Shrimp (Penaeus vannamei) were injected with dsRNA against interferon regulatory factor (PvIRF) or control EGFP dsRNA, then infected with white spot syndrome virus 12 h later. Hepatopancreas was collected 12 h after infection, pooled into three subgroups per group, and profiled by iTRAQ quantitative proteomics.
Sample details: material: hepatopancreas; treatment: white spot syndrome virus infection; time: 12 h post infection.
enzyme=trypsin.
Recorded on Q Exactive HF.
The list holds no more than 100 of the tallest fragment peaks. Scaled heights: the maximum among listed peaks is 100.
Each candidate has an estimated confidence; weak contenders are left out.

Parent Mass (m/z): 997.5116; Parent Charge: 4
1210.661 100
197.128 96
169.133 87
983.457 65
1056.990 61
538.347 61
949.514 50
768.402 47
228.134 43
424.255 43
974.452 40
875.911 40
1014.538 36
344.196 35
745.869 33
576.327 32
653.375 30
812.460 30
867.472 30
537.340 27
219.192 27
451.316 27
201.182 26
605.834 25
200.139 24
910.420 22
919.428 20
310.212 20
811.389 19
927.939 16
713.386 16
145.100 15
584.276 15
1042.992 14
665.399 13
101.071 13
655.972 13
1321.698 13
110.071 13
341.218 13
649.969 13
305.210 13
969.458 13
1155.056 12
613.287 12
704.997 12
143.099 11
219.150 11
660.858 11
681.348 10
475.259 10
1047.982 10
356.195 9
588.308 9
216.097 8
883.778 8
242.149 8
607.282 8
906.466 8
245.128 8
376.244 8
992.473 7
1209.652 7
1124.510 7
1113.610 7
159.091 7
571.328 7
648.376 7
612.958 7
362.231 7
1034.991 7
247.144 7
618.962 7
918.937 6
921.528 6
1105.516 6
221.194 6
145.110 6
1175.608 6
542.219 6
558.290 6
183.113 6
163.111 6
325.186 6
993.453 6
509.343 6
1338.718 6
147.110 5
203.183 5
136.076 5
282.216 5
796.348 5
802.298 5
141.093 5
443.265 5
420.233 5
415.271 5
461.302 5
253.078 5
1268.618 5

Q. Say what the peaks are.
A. 451.316: y1, 538.347: y2, 653.375: y3, 768.402: y4, 867.472: y5, 1014.538: y6, 1113.610: y7, 1210.661: y8, 605.834: y8^2, 1338.718: y9, 362.231: b1, 461.302: b2, 576.327: b3, 713.386: b4, 812.460: b5, 949.514: b6, 475.259: b6^2, 1175.608: b8, 588.308: b8^2, 681.348: b9^2, 745.869: b10^2, 811.389: b11^2, 875.911: b12^2, 584.276: b12^3, 919.428: b13^2, 613.287: b13^3, 983.457: b14^2, 655.972: b14^3, 1056.990: b15^2, 704.997: b15^3, 1105.516: b16^2, 1155.056: b17^2, 1268.618: b19^2, 883.778: b20^3, 1321.698: y9-NH3, 660.858: y9-H2O^2, 910.420: b13-H2O^2, 974.452: b14-H2O^2, 1047.982: b15-H2O^2, 169.133: int. PV-CO, 197.128: int. PV, 200.139: int. IN-CO, 216.097: int. SQ, 219.150: int. VF-CO, 228.134: int. IN, 242.149: int. LQ, 245.128: int. FP, 247.144: int. VF, 310.212: int. PVI, 325.186: int. QPV, 341.218: int. INL, 344.196: int. FPV, 356.195: int. NLQ, 424.255: int. PVIN, 443.265: int. PVFV, 537.340: int. PVINL, 558.290: int. PVFVD, 665.399: int. PVINLQ, 101.071: immonium Q, 110.071: immonium H, 159.091: immonium W, 305.210: intact tag

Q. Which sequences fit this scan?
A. {"[+304.2054]-GVDHVHPEWEMESQFPVINLQPVFVDDSK[+304.2054]": "99%"}

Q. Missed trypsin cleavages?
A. None were missed.

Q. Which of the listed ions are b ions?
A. b1, b2, b3, b4, b5, b6, b8, b9, b10, b11, b12, b13, b14, b15, b16, b17, b19 and b20.

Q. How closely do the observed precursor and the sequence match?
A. Against the calculated m/z of 997.5106, the error is +1.0 ppm.

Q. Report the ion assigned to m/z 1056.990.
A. The annotation at m/z 1056.990 is b15^2, which stands for the first 15 residues (GVDHVHPEWEMESQF), charge 2+.